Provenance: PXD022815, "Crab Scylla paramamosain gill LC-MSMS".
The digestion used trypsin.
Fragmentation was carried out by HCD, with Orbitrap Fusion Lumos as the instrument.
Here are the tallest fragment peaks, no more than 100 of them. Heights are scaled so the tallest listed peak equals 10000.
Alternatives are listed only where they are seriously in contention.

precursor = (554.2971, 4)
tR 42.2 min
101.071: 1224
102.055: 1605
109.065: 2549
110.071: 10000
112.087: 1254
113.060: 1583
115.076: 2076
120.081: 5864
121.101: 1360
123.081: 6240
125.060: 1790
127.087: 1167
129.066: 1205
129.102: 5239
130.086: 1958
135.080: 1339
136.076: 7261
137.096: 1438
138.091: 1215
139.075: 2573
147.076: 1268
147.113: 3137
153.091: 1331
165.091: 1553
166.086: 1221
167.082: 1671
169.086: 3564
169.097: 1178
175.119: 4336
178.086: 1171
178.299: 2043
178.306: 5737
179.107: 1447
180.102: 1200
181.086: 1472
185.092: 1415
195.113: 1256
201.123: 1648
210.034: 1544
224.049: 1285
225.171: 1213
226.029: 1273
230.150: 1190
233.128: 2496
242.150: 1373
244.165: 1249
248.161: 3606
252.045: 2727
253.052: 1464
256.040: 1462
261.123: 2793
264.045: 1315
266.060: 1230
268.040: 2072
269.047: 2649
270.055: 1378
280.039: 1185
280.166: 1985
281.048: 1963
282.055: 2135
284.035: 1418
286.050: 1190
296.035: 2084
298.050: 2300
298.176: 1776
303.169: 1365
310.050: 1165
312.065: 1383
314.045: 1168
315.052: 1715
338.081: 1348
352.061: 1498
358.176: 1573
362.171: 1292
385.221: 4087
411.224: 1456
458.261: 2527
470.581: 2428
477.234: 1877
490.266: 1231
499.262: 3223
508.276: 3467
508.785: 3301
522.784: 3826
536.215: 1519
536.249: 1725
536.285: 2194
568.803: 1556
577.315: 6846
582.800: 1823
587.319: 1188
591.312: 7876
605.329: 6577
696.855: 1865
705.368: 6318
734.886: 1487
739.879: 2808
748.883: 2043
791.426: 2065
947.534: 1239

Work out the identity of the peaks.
{"147.113": "y1", "248.161": "y2", "411.224": "y3", "508.276": "y4", "605.329": "y5", "303.169": "y5^2", "385.221": "b3", "499.262": "b4", "458.261": "b7^2", "522.784": "b8^2", "591.312": "b9^2", "705.368": "b11^2", "470.581": "b11^3", "748.883": "b12^2", "129.102": "y1-18", "130.086": "y1-17", "230.150": "y2-18", "490.266": "y4-18", "587.319": "y5-18", "127.087": "b2-17^2", "582.800": "b9-17^2", "696.855": "b11-17^2", "739.879": "b12-18^2", "280.166": "SLP-18 internal", "298.176": "SLP internal", "358.176": "PPY internal", "362.171": "PYT internal", "102.055": "Imm-E", "110.071": "Imm-H", "112.087": "Imm-R-17", "120.081": "Imm-F", "136.076": "Imm-Y"}

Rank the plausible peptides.
- RIDNIFREHIDSLPPYTK: 0.99

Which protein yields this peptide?
Cryptocyanin (O3P69_003805, A0AAW0UDB6), residues 411 to 428; number of other genes with the same peptide: 5.

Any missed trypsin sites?
2 found, after R1 and R7.